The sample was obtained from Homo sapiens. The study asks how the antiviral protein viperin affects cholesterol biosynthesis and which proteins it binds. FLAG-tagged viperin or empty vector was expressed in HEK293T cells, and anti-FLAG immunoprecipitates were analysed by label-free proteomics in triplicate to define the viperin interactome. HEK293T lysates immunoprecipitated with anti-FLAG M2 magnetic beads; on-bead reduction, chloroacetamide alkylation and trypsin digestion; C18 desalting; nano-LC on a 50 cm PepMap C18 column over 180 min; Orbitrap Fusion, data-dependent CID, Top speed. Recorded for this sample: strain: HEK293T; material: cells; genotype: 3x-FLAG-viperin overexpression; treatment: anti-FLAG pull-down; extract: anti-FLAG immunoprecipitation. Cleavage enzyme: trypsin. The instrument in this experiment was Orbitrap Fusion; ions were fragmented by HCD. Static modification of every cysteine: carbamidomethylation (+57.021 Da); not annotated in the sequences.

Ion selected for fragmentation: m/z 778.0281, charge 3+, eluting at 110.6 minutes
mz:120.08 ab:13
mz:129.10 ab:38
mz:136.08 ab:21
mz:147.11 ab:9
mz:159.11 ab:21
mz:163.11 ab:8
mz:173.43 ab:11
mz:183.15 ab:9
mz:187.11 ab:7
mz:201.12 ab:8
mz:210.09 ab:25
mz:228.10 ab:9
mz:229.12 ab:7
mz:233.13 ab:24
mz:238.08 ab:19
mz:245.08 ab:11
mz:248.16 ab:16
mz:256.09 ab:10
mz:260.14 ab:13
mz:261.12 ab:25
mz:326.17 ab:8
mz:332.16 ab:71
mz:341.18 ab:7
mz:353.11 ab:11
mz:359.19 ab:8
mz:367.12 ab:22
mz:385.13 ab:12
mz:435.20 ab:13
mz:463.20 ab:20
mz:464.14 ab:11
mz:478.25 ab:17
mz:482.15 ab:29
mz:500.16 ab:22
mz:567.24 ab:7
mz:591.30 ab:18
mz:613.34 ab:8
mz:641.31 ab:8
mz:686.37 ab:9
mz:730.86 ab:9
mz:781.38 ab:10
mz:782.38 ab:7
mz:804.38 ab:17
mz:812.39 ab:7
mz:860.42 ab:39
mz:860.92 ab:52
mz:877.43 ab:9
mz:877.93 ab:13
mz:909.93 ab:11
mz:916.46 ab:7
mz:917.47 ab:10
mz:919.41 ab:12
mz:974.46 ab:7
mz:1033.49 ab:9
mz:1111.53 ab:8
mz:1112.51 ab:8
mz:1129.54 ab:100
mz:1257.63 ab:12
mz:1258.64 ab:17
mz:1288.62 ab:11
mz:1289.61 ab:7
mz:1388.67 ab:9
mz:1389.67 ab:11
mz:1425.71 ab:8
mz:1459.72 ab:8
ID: N(-nh3)GTEDLPYAMKPIDYYTETK (70%); none of these (30%)
Neutral mass: 2331.062 Da
Peak identities:
m/z 129.10: y1-H2O
m/z 136.08: immonium Y
m/z 147.11: y1
m/z 201.12: int DL-CO
m/z 228.10: a3
m/z 229.12: int DL
m/z 233.13: int PY-CO
m/z 238.08: b3-H2O
m/z 245.08: int ED
m/z 248.16: y2
m/z 256.09: b3
m/z 260.14: int MK
m/z 261.12: int PY
m/z 326.17: int DLP
m/z 332.16: int PYA
m/z 359.19: y3-H2O
m/z 367.12: b4-H2O
m/z 385.13: b4
m/z 463.20: int PYAM
m/z 478.25: y4
m/z 482.15: b5-H2O
m/z 500.16: b5
m/z 591.30: int PYAMK
m/z 641.31: y5
m/z 804.38: y6
m/z 860.42: y14^2
m/z 860.92: y14^2+i
m/z 919.41: y7
m/z 974.46: y16^2
m/z 1111.53: y9-H2O
m/z 1112.51: y9-NH3
m/z 1129.54: y9
m/z 1257.63: y10
m/z 1258.64: y10+i
m/z 1388.67: y11
m/z 1389.67: y11+i
m/z 1459.72: y12